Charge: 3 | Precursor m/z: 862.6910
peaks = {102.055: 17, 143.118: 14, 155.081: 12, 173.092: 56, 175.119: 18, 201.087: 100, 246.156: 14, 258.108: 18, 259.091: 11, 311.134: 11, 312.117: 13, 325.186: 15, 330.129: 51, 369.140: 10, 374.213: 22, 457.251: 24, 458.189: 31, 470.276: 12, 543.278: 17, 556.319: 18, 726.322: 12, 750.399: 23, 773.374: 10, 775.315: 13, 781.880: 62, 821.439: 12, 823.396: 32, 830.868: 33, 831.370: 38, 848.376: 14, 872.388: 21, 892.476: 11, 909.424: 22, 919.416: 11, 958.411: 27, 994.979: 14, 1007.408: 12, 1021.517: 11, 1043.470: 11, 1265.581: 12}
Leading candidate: AEEAGIGDT(ph)PSLEDEAAGHVT(ph)QAR selected as M+2 (99%)
Share of listed intensity explained: 78% | Bond coverage: 10 of 23 | Precursor neutral mass: 2585.051 Da (M+2 peak)
Peak assignments: 102.055 -> imm(E), 173.092 -> a(2), 175.119 -> y(1), 201.087 -> b(2), 246.156 -> y(2), 258.108 -> int(EAG), 259.091 -> int(EE), 312.117 -> b(3)-H2O, 330.129 -> b(3), 374.213 -> y(3), 457.251 -> y(4)-H3PO4, 458.189 -> b(5), 556.319 -> y(5)-H3PO4, 750.399 -> y(7)-H3PO4, 781.880 -> y(15)-H3PO4++, 821.439 -> y(8)-H3PO4, 830.868 -> y(15)++, 831.370 -> y(15)++ isotope, 848.376 -> y(7), 872.388 -> y(16)-H3PO4++, 892.476 -> y(9)-H3PO4, 919.416 -> y(8), 958.411 -> y(18)-H3PO4++, 1007.408 -> y(18)++, 1021.517 -> y(10)-H3PO4, 1043.470 -> y(20)-H3PO4++, 1265.581 -> y(12)-H3PO4

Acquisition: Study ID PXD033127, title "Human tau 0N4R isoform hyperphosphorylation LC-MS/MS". The biological source of the sample is Homo sapiens. Conditions of this sample: material: recombinant tau 0N4R protein; genotype: wild type tau; treatment: PKA then SAPK4 phosphorylation. The proteins were cleaved with trypsin. The peptides were measured on Q Exactive.